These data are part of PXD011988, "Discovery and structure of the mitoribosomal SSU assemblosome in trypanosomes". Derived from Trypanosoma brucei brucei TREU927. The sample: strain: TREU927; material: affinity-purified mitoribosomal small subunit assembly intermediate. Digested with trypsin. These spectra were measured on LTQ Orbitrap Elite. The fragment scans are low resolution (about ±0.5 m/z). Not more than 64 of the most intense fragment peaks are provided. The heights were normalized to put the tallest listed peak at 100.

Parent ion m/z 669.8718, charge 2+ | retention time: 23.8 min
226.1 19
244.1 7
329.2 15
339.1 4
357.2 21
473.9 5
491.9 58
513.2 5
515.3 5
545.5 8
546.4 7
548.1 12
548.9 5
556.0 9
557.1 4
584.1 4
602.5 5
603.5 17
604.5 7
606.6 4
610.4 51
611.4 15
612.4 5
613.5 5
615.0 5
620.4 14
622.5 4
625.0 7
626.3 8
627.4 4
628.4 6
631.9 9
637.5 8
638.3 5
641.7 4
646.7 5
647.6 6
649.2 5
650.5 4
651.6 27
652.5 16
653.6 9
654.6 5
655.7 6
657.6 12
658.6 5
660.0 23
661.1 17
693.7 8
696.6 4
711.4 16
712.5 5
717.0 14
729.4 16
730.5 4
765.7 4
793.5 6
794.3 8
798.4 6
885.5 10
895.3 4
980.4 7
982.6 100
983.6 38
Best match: ATALPSSTPPQLR
Reliability: 0.99
Alternative assignments: nothing close
Mods: none
Theoretical neutral mass: 1337.7303 Da
Error: -0.9 ppm
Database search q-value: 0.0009
Neutral mass: 1337.729 Da
Residues the ladder does not order: A1-A3, P9-R13
Fragment assignments:
610.4: y5
885.5: y8
982.6: y9
491.9: y9^2+
244.1: b3
357.2: b4
628.4: b7
729.4: b8
226.1: b3-H2O
339.1: b4-H2O
329.2: a4
711.4: y6 or b8-H2O
611.4: y5 13C
730.5: b8 13C
983.6: y9 13C